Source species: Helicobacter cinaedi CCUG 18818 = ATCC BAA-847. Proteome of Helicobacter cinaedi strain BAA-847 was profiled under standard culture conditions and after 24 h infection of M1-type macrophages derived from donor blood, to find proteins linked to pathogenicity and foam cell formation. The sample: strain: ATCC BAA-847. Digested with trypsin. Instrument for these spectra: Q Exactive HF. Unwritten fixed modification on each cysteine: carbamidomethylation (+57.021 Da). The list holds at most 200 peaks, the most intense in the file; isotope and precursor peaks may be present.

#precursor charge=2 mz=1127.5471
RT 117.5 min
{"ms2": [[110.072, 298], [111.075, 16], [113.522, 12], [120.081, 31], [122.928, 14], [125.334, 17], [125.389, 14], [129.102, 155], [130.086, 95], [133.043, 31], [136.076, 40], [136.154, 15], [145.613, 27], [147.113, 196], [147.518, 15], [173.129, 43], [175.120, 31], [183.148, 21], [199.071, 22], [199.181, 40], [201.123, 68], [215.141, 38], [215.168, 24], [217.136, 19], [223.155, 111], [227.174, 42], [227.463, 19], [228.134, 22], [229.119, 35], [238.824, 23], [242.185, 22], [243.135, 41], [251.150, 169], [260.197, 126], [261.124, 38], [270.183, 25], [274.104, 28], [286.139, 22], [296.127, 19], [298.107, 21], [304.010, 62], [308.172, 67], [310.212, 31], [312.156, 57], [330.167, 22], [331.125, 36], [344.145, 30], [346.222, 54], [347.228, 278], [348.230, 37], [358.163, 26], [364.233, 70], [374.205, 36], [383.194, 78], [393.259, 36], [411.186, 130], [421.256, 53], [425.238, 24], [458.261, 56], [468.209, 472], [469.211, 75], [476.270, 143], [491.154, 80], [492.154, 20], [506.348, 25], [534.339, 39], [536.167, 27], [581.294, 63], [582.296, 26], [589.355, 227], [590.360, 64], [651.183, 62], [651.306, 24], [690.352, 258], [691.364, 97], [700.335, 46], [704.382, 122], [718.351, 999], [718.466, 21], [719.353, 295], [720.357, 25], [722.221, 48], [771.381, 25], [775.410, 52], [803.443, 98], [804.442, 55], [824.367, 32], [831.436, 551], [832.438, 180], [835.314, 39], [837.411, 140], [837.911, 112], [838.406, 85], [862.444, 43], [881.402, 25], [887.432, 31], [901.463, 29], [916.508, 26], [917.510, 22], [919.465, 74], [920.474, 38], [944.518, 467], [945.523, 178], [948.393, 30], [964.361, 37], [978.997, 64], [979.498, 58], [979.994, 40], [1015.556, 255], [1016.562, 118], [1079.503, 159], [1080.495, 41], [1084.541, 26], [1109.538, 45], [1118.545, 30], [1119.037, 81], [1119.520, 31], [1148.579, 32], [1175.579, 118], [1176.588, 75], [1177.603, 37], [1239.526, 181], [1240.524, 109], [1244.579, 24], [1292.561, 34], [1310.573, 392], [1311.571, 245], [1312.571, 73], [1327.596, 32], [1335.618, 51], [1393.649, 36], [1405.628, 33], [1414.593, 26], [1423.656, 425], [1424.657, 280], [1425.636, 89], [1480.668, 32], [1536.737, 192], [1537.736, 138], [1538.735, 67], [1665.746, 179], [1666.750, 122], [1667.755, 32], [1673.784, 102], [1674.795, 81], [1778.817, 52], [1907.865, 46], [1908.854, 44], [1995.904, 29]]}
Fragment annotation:
718.351  b7
831.436  b8
468.209  b5
944.518  b9
1423.656  y13
1310.573  y12
110.072  H immonium
719.353  b7 iso1
1424.657  y13 iso1
347.228  y3
690.352  a7
1015.556  b10
1311.571  y12 iso1
589.355  y5
147.113  y1
1536.737  y14
1239.526  y11
832.438  b8 iso1
1665.746  b16
945.523  b9 iso1
251.150  LH internal
1079.503  y10
129.102  y1-H2O
476.270  y4
837.411  y15++
1537.736  y14 iso1
411.186  b4
260.197  y2
704.382  y6
1666.750  b16 iso1
1016.562  b10 iso1
1175.579  b11
837.911  y15++ iso1
223.155  LH-CO internal
1240.524  y11 iso1
1673.784  y15
803.443  a8
130.086  y1-NH3
838.406  y15++ iso2
1674.795  y15 iso1
1119.037  parent-NH3++
383.194  a4
469.211  b5 iso1
1176.588  b11 iso1
919.465  y9
1312.571  y12 iso2
364.233  LHI internal
201.123  SL internal
308.172  GLH internal
1538.735  y14 iso2
590.360  y5 iso1
978.997  y18++
581.294  b6
979.498  y18++ iso1
312.156  LES-H2O internal
458.261  y4-H2O
804.442  a8 iso1
421.256  LGLH internal
1778.817  b17
1335.618  b12
700.335  b7-H2O
1907.865  b18
1908.854  b18 iso1
862.444  y8
173.129  SL-CO internal
227.174  II internal
243.135  LE internal
199.181  II-CO internal
979.994  y18++ iso2
920.474  y9 iso1
215.141  LE-CO internal
348.230  y3 iso1
331.125  GSAD internal
229.119  DL internal
1292.561  y12-H2O
824.367  b16-H2O++
1667.755  b16 iso2
133.043  C(cam) immonium
1118.545  parent-H2O++
901.463  y9-H2O
274.104  SAD internal
358.163  DLE internal
582.296  b6 iso1
720.357  b7 iso2
881.402  b17-NH3++
286.139  DLG internal
330.167  LES internal
242.185  y2-H2O
298.107  b3
111.075  H immonium iso1
Shortlist:
  [Gln->pyro-Glu]-QADLGLHIIACCGSADLESLK [99%]
Mass error: +1.2 ppm
Share of listed intensity explained: 85%
Bond coverage: 17 of 20
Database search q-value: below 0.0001
Species: Helicobacter cinaedi
Observed mass: 2253.080 Da
Order not shown by the fragments: Q1-D3, S14-A15